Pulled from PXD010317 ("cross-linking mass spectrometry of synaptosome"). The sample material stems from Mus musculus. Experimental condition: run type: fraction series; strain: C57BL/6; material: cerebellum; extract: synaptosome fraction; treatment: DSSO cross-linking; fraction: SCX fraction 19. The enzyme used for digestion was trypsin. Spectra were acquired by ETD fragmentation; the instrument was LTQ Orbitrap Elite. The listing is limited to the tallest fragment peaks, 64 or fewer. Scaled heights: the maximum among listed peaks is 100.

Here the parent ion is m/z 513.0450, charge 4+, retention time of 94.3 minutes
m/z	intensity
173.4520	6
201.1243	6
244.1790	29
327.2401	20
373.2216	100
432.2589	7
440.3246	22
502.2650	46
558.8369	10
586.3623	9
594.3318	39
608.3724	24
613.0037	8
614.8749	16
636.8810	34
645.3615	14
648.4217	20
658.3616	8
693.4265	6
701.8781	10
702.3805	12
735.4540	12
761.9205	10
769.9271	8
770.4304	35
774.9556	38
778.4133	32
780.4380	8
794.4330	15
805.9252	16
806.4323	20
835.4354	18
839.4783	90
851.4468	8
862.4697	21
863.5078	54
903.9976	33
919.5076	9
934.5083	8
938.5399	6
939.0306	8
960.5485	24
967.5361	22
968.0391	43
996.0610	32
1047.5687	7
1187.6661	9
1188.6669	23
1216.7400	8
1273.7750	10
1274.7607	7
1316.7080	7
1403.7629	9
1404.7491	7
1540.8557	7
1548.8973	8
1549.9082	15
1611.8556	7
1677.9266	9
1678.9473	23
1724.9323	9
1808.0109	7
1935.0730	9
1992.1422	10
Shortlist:
1) VLPLAHSQRPVGLYEELK [confident, 99%]
Monoisotopic mass: 2048.1419 Da | Precursor error: +4.4 ppm | Explained intensity: 78% | Cleavages seen: 14 of 17 | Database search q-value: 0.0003 | Protein: Multiple inositol polyphosphate phosphatase 1 (Minpp1, Q9Z2L6) | Protein's organism: Mus musculus | Measured neutral mass: 2048.151 Da | Order not shown by the fragments: L2-P3, A5-H6, R9-P10
Marked peaks: 244.18 z2 | 327.24 c3 | 373.22 z3 | 432.26 c8^2 | 440.32 c4 | 502.27 z4 | 558.84 c10^2 | 594.33 z10^2 | 608.37 c11^2 | 636.88 c12^2 | 645.36 z17^3 | 648.42 c6 | 658.36 z11^2 | 693.43 c13^2 | 701.88 z12^2 | 702.38 z12^2 iso1 | 735.45 c7 | 774.96 c14^2 | 778.41 z6 | 794.43 y6 | 805.93 z14^2 | 806.43 z14^2 iso1 | 835.44 z7 | 839.48 c15^2 | 862.47 z15^2 | 863.51 c8 | 904.00 c16^2 | 934.51 z8 | 960.55 c17^2 | 967.54 z17^2 | 968.04 z17^2 iso1 | 1047.57 y9 | 1187.67 z10 | 1188.67 z10+H | 1403.76 z12+H | 1548.90 c14 | 1549.91 c14 iso1 | 1611.86 z14+H | 1724.93 z15+H | 1935.07 z17+H